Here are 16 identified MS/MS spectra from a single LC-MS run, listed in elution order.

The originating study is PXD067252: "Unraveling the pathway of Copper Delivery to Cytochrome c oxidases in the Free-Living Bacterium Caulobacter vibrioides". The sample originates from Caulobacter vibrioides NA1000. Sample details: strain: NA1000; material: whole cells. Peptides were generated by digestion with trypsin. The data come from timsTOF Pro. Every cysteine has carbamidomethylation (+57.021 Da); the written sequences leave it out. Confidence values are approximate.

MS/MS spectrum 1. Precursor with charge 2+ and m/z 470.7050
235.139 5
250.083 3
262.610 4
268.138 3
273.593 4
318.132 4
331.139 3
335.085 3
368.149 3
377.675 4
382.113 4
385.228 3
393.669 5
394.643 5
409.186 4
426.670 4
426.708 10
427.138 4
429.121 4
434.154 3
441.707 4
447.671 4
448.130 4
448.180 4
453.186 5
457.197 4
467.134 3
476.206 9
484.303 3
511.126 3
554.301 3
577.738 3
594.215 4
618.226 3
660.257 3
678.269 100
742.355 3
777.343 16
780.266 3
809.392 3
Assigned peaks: a2 at 235.14 | y4 at 476.21 | y6-H2O at 660.26 | y6 at 678.27 | y7 at 777.34
Candidate: YVSDEDGR
How sure: 90%
Precursor mass error: +2.2 ppm
Matched intensity: 50%
Bonds covered: 3 of 7
Source protein: Zinc-dependent metalloprotease, MMP subfamily 2 (CCNA_03467, A0A0H3CF07)
Species: Caulobacter vibrioides
Measured neutral mass: 939.395 Da
Order not shown by the fragments: S3-D4, E5-R8

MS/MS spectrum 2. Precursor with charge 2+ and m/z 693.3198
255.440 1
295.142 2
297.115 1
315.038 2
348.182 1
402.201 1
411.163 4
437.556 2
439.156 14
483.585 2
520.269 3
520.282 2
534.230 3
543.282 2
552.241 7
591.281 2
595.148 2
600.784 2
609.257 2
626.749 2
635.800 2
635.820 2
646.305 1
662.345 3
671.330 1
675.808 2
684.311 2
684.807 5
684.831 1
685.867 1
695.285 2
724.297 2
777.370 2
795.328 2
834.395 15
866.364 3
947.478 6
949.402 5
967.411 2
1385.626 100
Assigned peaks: y3 at 348.18 | y4-NH3 at 402.20 | a4 at 411.16 | b4 at 439.16 | y5 at 520.27 | b5-H2O at 534.23 | b5 at 552.24 | y12-H2O++ at 591.28 | b6 at 609.26 | y13++ at 635.80 | y7 at 662.35 | parent-H2O++ at 684.31 | parent-NH3++ at 684.81 | b7 at 724.30 | y8 at 777.37 | b8 at 795.33 | y9 at 834.40 | b9 at 866.36 | y10 at 947.48 | b10-H2O at 949.40 | b10 at 967.41 | parent at 1385.63
Candidate: DADHIGDAATASNK
How sure: 99%
Precursor mass error: +2.3 ppm
Matched intensity: 86%
Bonds covered: 9 of 13
Source protein: Methyl-accepting chemotaxis protein (CCNA_02364, A0A0H3CBW6)
Species: Caulobacter vibrioides
Measured neutral mass: 1384.625 Da
Order not shown by the fragments: A2-H4, S12-K14

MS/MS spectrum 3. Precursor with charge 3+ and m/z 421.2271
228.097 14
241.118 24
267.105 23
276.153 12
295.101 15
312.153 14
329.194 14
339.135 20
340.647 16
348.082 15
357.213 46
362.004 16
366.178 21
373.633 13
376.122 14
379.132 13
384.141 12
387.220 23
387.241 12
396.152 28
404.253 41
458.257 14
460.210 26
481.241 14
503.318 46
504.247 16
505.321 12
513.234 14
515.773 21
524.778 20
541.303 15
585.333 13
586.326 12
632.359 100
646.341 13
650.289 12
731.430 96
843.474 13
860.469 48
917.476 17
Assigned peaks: y2 at 276.15 | y6-H2O++ at 357.21 | y3-NH3 at 387.22 | y3 at 404.25 | y4 at 503.32 | b6-H2O at 513.23 | y9-H2O++ at 515.77 | y9++ at 524.78 | y5 at 632.36 | y6 at 731.43 | y7 at 860.47
Candidate: VGGSTEVEVKEK
How sure: 99%
Precursor mass error: +2.6 ppm
Matched intensity: 50%
Bonds covered: 7 of 11
Source protein: Chaperonin GroEL (groEL, B8H163)
Species: Caulobacter vibrioides
Measured neutral mass: 1260.659 Da
Order not shown by the fragments: V1-G3, S4-T5, E11-K12

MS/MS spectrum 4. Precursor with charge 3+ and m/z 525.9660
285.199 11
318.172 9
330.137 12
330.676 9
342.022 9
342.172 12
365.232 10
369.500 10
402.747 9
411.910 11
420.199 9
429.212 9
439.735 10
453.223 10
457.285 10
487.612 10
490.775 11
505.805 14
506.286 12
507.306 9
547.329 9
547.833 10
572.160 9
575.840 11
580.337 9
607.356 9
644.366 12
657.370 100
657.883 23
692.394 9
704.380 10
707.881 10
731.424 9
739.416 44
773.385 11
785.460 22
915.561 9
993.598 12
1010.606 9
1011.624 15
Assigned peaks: y8++ at 457.29 | y9++ at 505.81 | y10-H2O++ at 547.33 | y10-H2O++ isotope at 547.83 | y6 at 657.37 | b13-H2O++ at 692.39 | y7 at 785.46 | y9-NH3 at 993.60 | y9 at 1010.61
Candidate: VYTTTPKKPNSALR
How sure: 90%
Precursor mass error: -1.2 ppm
Matched intensity: 35%
Bonds covered: 4 of 13
Source protein: Small ribosomal subunit protein uS12 (rpsL, B8H416)
Species: Caulobacter vibrioides
Measured neutral mass: 1574.876 Da
Order not shown by the fragments: V1-T5, P9-R14

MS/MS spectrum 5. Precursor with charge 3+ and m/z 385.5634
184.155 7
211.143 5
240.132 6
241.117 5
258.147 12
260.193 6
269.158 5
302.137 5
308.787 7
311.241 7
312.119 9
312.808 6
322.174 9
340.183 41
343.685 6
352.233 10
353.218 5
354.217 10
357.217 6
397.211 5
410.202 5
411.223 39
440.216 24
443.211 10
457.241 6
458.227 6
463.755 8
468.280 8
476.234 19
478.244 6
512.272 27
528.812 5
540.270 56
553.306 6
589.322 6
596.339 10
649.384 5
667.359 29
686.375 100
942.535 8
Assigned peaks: y2-H2O at 258.15 | y6++ at 343.69 | internal-GAKP at 354.22 | internal-PLEA at 411.22 | y4-H2O at 458.23 | y4 at 476.23 | internal-PLEAE at 540.27 | y5 at 589.32 | y6 at 686.38 | y9 at 942.54
Candidate: VLGAKPLEAEK
How sure: 90%
Precursor mass error: -2.0 ppm
Matched intensity: 47%
Bonds covered: 4 of 10
Source protein: TonB-dependent outer membrane receptor (CCNA_01738, A0A0H3C848)
Species: Caulobacter vibrioides
Measured neutral mass: 1153.668 Da
Order not shown by the fragments: V1-L2, G3-K5, E8-K11

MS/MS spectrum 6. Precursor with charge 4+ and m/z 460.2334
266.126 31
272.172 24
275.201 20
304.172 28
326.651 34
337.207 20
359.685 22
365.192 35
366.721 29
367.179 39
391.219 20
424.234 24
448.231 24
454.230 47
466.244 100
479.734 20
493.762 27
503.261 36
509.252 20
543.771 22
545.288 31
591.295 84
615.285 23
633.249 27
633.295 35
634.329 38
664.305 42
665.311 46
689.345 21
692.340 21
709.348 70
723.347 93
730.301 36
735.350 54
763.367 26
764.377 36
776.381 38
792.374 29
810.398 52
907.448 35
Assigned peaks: internal-GAH at 266.13 | b4 at 365.19 | b5-H2O at 448.23 | y8++ at 454.23 | b5 at 466.24 | internal-PTGFDD at 633.25 | b7 at 634.33 | y6 at 709.35 | b8 at 763.37 | y7 at 810.40 | y8 at 907.45
Candidate: VGAHTPAEAPPTGFDDKK
How sure: 90%
Precursor mass error: +2.1 ppm
Matched intensity: 33%
Bonds covered: 7 of 17
Source protein: Carboxy-terminal processing protease (CCNA_03548, A0A0H3CF90)
Species: Caulobacter vibrioides
Measured neutral mass: 1836.904 Da
Order not shown by the fragments: V1-H4, P6-A7, A9-P10, G13-K18

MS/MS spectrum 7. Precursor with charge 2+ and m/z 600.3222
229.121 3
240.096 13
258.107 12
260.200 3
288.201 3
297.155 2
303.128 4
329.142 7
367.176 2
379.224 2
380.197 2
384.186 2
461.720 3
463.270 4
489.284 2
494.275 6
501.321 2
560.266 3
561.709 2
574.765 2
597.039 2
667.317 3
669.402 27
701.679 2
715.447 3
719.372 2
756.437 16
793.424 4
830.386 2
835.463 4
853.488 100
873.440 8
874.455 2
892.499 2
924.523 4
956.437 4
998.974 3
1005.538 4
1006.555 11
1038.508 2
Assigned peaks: b3-H2O at 258.11 | internal-PAQ at 297.16 | b4-H2O at 329.14 | internal-SPAQ at 384.19 | y4 at 501.32 | y6 at 669.40 | y7 at 756.44 | y8 at 853.49 | y9 at 924.52
Candidate: SSTAPSPAQVVR
How sure: 90%
Precursor mass error: -0.6 ppm
Matched intensity: 61%
Bonds covered: 5 of 11
Source protein: Limonene-1,2-epoxide hydrolase (CCNA_03056, A0A0H3CC86)
Species: Caulobacter vibrioides
Measured neutral mass: 1198.630 Da
Order not shown by the fragments: S1-T3, P7-A8, Q9-R12

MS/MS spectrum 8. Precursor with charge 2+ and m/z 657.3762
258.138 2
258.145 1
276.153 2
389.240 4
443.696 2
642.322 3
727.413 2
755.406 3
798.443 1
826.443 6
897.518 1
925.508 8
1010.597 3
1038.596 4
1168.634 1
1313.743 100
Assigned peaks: y2-H2O at 258.15 | y2 at 276.15 | y3 at 389.24 | b6 at 642.32 | a7 at 727.41 | b7 at 755.41 | a8 at 798.44 | b8 at 826.44 | a9 at 897.52 | b9 at 925.51 | y10-H2O at 1010.60 | b10 at 1038.60 | parent at 1313.74
Candidate: ERIDAGIAVIEK
How sure: 90%
Precursor mass error: +2.1 ppm
Matched intensity: 97%
Bonds covered: 5 of 11
Source protein: 3-hydroxybutyryl-CoA dehydrogenase (CCNA_00752, A0A0H3C7Q1)
Species: Caulobacter vibrioides
Measured neutral mass: 1312.738 Da
Order not shown by the fragments: E1-G6, E11-K12

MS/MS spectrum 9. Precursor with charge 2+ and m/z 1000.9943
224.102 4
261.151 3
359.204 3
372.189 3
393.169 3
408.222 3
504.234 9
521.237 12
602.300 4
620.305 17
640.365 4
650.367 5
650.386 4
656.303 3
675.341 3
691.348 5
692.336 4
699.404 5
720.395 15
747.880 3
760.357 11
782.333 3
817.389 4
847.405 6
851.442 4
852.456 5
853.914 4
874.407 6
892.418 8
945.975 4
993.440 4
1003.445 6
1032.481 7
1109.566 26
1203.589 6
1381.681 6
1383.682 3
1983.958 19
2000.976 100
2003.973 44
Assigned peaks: y2 at 261.15 | internal-SGQV at 372.19 | b4 at 393.17 | y3 at 408.22 | b5 at 521.24 | b6-H2O at 602.30 | b6 at 620.31 | b7 at 691.35 | y7 at 720.40 | b8-H2O at 760.36 | b9-H2O at 874.41 | b9 at 892.42 | y10 at 1109.57 | y13 at 1381.68 | parent at 2000.98
Candidate: TFSGQVASNPYEAGLAFNK
How sure: 90%
Precursor mass error: +5.0 ppm
Matched intensity: 57%
Bonds covered: 8 of 18
Source protein: Cation pump-linked membrane protein fixH (fixH, A0A0H3C9G3)
Species: Caulobacter vibrioides
Measured neutral mass: 1999.974 Da
Order not shown by the fragments: T1-G4, S8-N9, P10-E12, A13-A16, N18-K19

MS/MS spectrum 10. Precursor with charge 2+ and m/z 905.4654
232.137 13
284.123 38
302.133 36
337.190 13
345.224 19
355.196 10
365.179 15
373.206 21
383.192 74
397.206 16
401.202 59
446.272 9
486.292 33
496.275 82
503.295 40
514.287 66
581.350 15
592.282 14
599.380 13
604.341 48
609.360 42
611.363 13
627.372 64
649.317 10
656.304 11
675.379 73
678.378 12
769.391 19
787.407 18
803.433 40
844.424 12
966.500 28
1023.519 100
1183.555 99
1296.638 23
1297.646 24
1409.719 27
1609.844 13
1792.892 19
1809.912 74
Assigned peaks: y2 at 232.14 | b3-H2O at 284.12 | b3 at 302.13 | y3 at 345.22 | a4 at 373.21 | b4-H2O at 383.19 | b4 at 401.20 | y4 at 446.27 | a5 at 486.29 | b5-H2O at 496.28 | y5 at 503.30 | b5 at 514.29 | y11++ at 592.28 | a6 at 599.38 | y6 at 604.34 | b6-H2O at 609.36 | b6 at 627.37 | y7 at 675.38 | b7-H2O at 769.39 | b7 at 787.41 | y8 at 803.43 | b8 at 844.42 | y9 at 966.50 | y10 at 1023.52 | y11 at 1183.56 | y12 at 1296.64 | y12 isotope at 1297.65 | y13 at 1409.72 | y15 at 1609.84 | parent at 1809.91
Candidate: EATVLLCGYQATGTLGR
How sure: 99%
Precursor mass error: +4.0 ppm
Matched intensity: 90%
Bonds covered: 14 of 16
Source protein: Metallo-beta-lactamase protein (CCNA_00854, A0A0H3C7Z2)
Species: Caulobacter vibrioides
Measured neutral mass: 1808.916 Da
Order not shown by the fragments: E1-A2, G16-R17

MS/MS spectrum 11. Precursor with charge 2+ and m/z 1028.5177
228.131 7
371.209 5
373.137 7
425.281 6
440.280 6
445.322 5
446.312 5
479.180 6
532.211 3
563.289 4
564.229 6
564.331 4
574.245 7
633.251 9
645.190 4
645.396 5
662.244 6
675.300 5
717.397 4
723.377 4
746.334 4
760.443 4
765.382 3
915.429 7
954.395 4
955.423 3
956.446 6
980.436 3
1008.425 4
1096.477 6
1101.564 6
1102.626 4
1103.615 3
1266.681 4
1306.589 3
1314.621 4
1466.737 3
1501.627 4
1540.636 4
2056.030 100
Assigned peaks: b2 at 228.13 | y4 at 445.32 | b5-NH3 at 574.25 | y6 at 645.40 | b9-NH3 at 1008.43 | b10 at 1096.48 | y11 at 1102.63 | parent at 2056.03
Candidate: INAYEAEYAALSDEALKGK
How sure: 90%
Precursor mass error: +2.3 ppm
Matched intensity: 48%
Bonds covered: 5 of 18
Source protein: Protein translocase subunit SecA (secA, B8H392)
Species: Caulobacter vibrioides
Measured neutral mass: 2055.021 Da
Order not shown by the fragments: I1-N2, A3-Y8, L11-D13, E14-A15, L16-K19

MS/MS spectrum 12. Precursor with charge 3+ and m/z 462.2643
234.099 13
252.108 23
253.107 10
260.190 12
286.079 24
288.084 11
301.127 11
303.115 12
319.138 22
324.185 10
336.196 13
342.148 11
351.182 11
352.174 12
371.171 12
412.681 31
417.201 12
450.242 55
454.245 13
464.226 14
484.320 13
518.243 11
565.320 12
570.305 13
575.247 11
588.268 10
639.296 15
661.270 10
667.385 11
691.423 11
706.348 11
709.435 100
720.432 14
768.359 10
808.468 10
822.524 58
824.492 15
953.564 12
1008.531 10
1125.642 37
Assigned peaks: internal-GGH at 252.11 | internal-GNM at 303.12 | internal-FGN at 319.14 | b9++ at 464.23 | y7 at 709.44 | y8 at 822.52 | y9 at 953.56
Candidate: LFGNMLGGHVVLK
How sure: 90%
Precursor mass error: +1.0 ppm
Matched intensity: 33%
Bonds covered: 4 of 12
Source protein: ATP synthase subunit a (atpB, A0A0H3C557)
Species: Caulobacter vibrioides
Measured neutral mass: 1383.771 Da
Order not shown by the fragments: L1-N4, G7-H9, V10-K13

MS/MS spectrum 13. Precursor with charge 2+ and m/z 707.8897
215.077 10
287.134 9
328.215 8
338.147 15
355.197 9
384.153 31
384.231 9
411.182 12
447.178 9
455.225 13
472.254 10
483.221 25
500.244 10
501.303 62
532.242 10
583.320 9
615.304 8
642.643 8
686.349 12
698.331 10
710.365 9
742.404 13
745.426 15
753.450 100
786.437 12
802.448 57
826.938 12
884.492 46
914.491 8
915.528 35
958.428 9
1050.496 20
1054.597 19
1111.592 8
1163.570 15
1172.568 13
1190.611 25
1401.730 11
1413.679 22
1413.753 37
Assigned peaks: b4 at 287.13 | internal-PVGT at 355.20 | b5-NH3 at 384.15 | b6-NH3 at 483.22 | b6 at 500.24 | y5 at 501.30 | y7 at 745.43 | y8 at 802.45 | y9 at 915.53
Candidate: GGTANVIGMIPVGTK
How sure: 90%
Precursor mass error: -0.1 ppm
Matched intensity: 32%
Bonds covered: 5 of 14
Source protein: NAD/mycothiol-dependent formaldehyde dehydrogenase (CCNA_03124, A0A0H3CBH0)
Species: Caulobacter vibrioides
Measured neutral mass: 1413.765 Da
Order not shown by the fragments: G1-A4, N5-V6, M9-I10, P11-K15
Further peaks fit a co-eluting peptide: MTEGLMPPEVLAK, 2+, precursor 708.36. Ions: b5 at 532.24 | y7 at 753.45 | y8 at 884.49 | y10 at 1054.60

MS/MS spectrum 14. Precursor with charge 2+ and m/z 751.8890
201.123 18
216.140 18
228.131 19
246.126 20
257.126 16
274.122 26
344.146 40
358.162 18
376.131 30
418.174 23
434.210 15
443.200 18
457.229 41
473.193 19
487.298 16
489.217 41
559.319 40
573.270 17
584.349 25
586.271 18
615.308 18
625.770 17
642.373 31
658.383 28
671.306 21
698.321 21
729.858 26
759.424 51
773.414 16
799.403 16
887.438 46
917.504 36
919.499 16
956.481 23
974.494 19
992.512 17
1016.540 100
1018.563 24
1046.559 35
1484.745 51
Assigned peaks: a2 at 201.12 | b3 at 344.15 | internal-DLE at 358.16 | b4 at 457.23 | y5 at 559.32 | b5 at 586.27 | y6 at 658.38 | y9 at 917.50
Candidate: DLDLESATVEVGVR
How sure: 90%
Precursor mass error: +0.7 ppm
Matched intensity: 22%
Bonds covered: 5 of 13
Source protein: DadA-related amino acid oxidase (CCNA_02414, A0A0H3C908)
Species: Caulobacter vibrioides
Measured neutral mass: 1501.763 Da
Order not shown by the fragments: D1-D3, S6-T8, E10-R14

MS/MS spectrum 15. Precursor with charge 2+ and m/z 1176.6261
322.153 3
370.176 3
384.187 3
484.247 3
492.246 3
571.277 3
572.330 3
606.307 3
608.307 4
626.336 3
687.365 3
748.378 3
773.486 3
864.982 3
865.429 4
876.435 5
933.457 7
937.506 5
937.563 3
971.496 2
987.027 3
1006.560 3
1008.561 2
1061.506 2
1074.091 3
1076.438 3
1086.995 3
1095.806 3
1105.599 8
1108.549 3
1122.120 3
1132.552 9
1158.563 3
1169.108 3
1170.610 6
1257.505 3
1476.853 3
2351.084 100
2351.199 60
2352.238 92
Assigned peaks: y2 at 322.15 | y5 at 606.31 | b7-NH3 at 608.31 | y7 at 748.38 | y8 at 876.44 | y9 at 933.46 | b10 at 937.51 | b11 at 1008.56 | y10 at 1061.51 | y22++ at 1105.60 | y11 at 1132.55 | parent at 2352.24
Candidate: AAPTANVAQIAVLAQGQAANGLM(ox)R
How sure: 90%
Precursor mass error: -0.1 ppm
Matched intensity: 37%
Bonds covered: 10 of 23
Source protein: Parvulin-like PPIase (CCNA_01971, A0A0H3C975)
Species: Caulobacter vibrioides
Measured neutral mass: 2351.238 Da
Order not shown by the fragments: P3-I10, V12-L13, N20-L22, M23-R24

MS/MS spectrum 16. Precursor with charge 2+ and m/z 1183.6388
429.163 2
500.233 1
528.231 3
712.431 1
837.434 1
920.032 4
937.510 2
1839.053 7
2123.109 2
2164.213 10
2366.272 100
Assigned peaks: b4 at 429.16 | a5 at 500.23 | b5 at 528.23 | y6 at 712.43 | b8 at 837.43 | y17++ at 920.03 | y17 at 1839.05 | b20 at 2123.11 | y20 at 2164.21 | parent at 2366.27
Candidate: SDPEVPLVVAEVNPHALQNIPK
How sure: 90%
Precursor mass error: -0.5 ppm
Matched intensity: 99%
Bonds covered: 6 of 21
Source protein: Aspartate-semialdehyde dehydrogenase (asd, A0A0H3CDS9)
Species: Caulobacter vibrioides
Measured neutral mass: 2365.263 Da
Order not shown by the fragments: S1-D2, P3-E4, P6-V8, V9-A16, L17-I20, P21-K22